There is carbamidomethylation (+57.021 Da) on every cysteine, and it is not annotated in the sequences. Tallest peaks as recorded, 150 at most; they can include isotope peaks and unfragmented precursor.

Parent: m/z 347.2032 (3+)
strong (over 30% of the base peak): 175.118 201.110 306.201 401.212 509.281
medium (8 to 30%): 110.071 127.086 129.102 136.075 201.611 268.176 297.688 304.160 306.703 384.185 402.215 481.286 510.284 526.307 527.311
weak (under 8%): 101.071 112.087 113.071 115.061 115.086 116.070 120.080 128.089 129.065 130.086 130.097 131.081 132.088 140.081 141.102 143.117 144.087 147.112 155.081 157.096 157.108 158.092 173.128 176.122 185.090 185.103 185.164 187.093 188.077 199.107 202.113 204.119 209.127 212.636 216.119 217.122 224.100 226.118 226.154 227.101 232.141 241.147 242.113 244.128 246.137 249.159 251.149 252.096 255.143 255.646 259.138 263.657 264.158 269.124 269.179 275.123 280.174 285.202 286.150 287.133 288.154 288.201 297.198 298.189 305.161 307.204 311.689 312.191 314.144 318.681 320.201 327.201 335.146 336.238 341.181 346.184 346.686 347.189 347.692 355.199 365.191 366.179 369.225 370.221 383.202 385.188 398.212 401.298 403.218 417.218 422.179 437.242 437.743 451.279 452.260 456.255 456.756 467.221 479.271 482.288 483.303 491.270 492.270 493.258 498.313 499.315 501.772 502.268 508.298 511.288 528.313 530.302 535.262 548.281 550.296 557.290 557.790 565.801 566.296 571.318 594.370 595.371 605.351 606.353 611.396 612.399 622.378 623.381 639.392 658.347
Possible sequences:
1) KRPSGIPER 99%
Precursor neutral mass: 1038.588 Da
Specificity: one end was not made by the enzyme
Peak labels:
ion	m/z
imm. R-17	112.087
internal PS-28	157.096
y1-18	157.108
y1-17	158.092
y1	175.118
y1 13C	176.122
internal PS	185.090
internal PE-28	199.107
y3^2	201.110
y3^2 13C	201.611
y3^2 13C2	202.113
internal PSG-18	224.100
internal PE	227.101
internal PSG	242.113
b5-17^2	255.143
b5-17^2 13C	255.646
b5^2	263.657
b5^2 13C	264.158
b2-17	268.176
b2-17 13C	269.179
b2	285.202
y2-18	286.150
y2-17	287.133
y2	304.160
y2 13C	305.161
b6-17^2	311.689
b6-17^2 13C	312.191
b6^2	320.201
internal PSGI	355.199
y3-18	383.202
y3-17	384.185
y3-17 13C	385.188
internal RPSG	398.212
y3	401.212
y3 13C	402.215
y3 13C2	403.218
b4-18	451.279
b4-17	452.260
y8^2	456.255
y8^2 13C	456.756
a5	498.313
a5 13C	499.315
b5-18	508.298
b5-17	509.281
b5-17 13C	510.284
b5-17 13C2	511.288
b5	526.307
b5 13C	527.311
b5 13C2	528.313
y5	571.318
a6	611.396
a6 13C	612.399
b6	639.392
y6	658.347

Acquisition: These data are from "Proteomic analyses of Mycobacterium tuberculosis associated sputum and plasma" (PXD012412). Organisms in this study: Mycobacterium tuberculosis and Homo sapiens. Proteins were digested with trypsin. Instrument used: Q Exactive. Fragmentation used: HCD.